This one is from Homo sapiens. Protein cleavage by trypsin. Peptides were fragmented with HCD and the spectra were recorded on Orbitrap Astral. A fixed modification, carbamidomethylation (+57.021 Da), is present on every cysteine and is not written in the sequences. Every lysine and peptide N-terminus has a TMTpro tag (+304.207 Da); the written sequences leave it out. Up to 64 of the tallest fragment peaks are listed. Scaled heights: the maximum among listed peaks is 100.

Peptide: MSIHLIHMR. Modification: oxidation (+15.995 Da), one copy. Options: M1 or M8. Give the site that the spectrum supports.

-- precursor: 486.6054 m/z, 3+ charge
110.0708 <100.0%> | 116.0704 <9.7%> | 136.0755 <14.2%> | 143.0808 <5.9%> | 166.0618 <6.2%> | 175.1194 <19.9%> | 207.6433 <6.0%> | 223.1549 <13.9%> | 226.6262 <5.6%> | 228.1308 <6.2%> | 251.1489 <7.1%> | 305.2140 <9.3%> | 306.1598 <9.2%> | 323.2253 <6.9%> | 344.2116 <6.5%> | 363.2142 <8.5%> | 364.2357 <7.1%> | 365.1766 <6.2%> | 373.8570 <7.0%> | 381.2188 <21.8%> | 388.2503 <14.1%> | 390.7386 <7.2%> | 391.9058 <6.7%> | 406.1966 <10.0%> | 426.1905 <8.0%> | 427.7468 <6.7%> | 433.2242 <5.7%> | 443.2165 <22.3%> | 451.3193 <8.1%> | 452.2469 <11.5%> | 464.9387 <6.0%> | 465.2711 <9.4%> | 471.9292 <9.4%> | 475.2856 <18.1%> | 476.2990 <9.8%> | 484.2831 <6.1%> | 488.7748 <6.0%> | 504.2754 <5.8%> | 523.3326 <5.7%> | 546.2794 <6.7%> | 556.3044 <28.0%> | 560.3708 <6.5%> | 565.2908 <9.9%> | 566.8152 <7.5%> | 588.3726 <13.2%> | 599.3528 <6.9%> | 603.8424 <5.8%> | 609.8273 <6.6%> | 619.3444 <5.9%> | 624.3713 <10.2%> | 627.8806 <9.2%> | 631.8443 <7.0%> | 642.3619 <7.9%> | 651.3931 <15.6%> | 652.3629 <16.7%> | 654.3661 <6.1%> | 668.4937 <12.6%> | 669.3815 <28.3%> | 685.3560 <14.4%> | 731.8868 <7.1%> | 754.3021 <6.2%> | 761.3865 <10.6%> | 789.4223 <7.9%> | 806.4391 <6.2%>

When tested against y3 at 443.2165, y4 at 556.3044 and y5 at 669.3815, the placement at M1 holds and the placement at M8 does not. The site of modification is M1; the peptide is M[+15.9949]SIHLIHMR.

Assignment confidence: high, 99%
Annotation: 175.1194 -> y1 | 306.1598 -> y2 | 443.2165 -> y3 | 556.3044 -> y4 | 669.3815 -> y5 | 806.4391 -> y6 | 452.2469 -> b1 | 652.3629 -> b3 | 789.4223 -> b4 | 642.3619 -> b8 2+ | 426.1905 -> y3-NH3 | 475.2856 -> b2-CH4SO | 624.3713 -> a3 | 465.2711 -> precursor-CH4SO 3+ | 364.2357 -> int. IHL | 110.0708 -> imm(H) | 305.2140 -> tag ion